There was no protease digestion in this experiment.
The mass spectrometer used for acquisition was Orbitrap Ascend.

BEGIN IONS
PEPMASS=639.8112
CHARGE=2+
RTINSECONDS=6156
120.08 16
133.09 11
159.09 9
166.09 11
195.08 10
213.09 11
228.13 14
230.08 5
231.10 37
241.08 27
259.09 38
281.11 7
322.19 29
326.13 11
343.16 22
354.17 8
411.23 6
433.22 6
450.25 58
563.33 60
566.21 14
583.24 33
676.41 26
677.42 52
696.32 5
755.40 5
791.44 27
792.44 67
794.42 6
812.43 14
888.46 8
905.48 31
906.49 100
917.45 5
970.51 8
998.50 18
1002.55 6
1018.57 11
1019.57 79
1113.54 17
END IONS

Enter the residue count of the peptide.
Its length is 10 residues.

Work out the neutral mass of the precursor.
By the relation M = (m/z − 1.00728) × 2, M is 1277.608 Da.

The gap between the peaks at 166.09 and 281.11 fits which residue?
The spacing comes out at 115.02. That corresponds to aspartate (D), residue mass 115.03.

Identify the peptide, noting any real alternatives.
EELRNLGWDF [confident, 99%]

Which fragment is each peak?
{"immonium F": 120.08, "immonium W": 159.09, "y1": 166.09, "a2": 231.10, "b2-H2O": 241.08, "b2": 259.09, "y2": 281.11, "b3-H2O": 354.17, "b6": 755.40, "b7-H2O": 794.42, "b7": 812.43, "a8": 970.51, "b8": 998.50, "b9": 1113.54}
Probably mixed in: EELNDLIQRF (2+, m/z 638.83): y2 322.19, y3 450.25, y4 563.33, y5 676.41, y6 791.44, y7 905.48, y8 1018.57